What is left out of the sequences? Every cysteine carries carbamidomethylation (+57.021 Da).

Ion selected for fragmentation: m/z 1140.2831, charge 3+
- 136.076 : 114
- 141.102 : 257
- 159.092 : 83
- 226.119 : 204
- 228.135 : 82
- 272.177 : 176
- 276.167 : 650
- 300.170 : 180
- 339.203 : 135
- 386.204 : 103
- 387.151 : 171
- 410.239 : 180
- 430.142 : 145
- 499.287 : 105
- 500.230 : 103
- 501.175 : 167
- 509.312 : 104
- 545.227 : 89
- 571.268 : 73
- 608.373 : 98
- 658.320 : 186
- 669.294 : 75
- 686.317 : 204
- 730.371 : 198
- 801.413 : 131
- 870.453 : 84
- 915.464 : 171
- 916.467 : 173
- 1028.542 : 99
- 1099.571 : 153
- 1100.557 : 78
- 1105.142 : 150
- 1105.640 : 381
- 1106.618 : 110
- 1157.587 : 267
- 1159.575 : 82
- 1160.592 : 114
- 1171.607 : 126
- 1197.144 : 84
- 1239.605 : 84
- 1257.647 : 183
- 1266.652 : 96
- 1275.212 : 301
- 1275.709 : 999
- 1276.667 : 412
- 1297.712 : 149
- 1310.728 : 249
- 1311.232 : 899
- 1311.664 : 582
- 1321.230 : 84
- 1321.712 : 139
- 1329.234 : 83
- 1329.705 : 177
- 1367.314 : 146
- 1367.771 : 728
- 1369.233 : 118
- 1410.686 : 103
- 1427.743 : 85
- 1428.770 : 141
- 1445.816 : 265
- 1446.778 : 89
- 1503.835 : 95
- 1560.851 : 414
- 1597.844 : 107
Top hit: LWDDGVIAPQDTRKILGLGLSAALNAPIEDTR
Assignment confidence: 0.90
PTMs: none; Molecular formula: C151H248N42O48; Bond coverage: 14 of 31; Protein: Propionyl CoA carboxylase beta subunit (lpg1827, Q5ZUH1); Location: 498-529; Species: Legionella pneumophila; Residues the ladder does not order: L1-W2, D3-V6, P9-D11, T12-L16, G17-L18, G19-L20, S21-A22, P27-D30, T31-R32
Ion assignments: 159.092 -> W immonium, 228.135 -> int GLG, 272.177 -> a2, 276.167 -> y2, 300.170 -> b2, 387.151 -> int DDGV, 410.239 -> int IAPQ, 658.320 -> a6, 686.317 -> b6, 730.371 -> y6, 801.413 -> y7, 915.464 -> y8, 916.467 -> y8 isotope, 1028.542 -> y9, 1099.571 -> y10, 1105.142 -> y21++, 1105.640 -> y21++ isotope, 1257.647 -> y12, 1275.212 -> y24++, 1310.728 -> y25++, 1427.743 -> y14, 1597.844 -> y16

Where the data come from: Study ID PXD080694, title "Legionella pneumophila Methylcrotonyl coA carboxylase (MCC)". The study's record names Legionella pneumophila subsp. pneumophila and Legionella pneumophila subsp. pneumophila str. Philadelphia 1. Endogenous methylcrotonyl-CoA carboxylase from Legionella pneumophila was purified by affinity chromatography and resolved by SDS-PAGE. Excised gel bands were analysed by mass spectrometry to confirm the protein components identified in the cryo-EM structure. StrepXT affinity purification, SDS-PAGE, gel band excision, digestion, LC-MS/MS on Orbitrap Exploris 240. Experimental condition: strain: Philadelphia 1 (ATCC 33152); extract: StrepXT affinity purification, SDS-PAGE gel band. The proteins underwent trypsin digestion. The mass spectrometer used for acquisition was Orbitrap Exploris 240.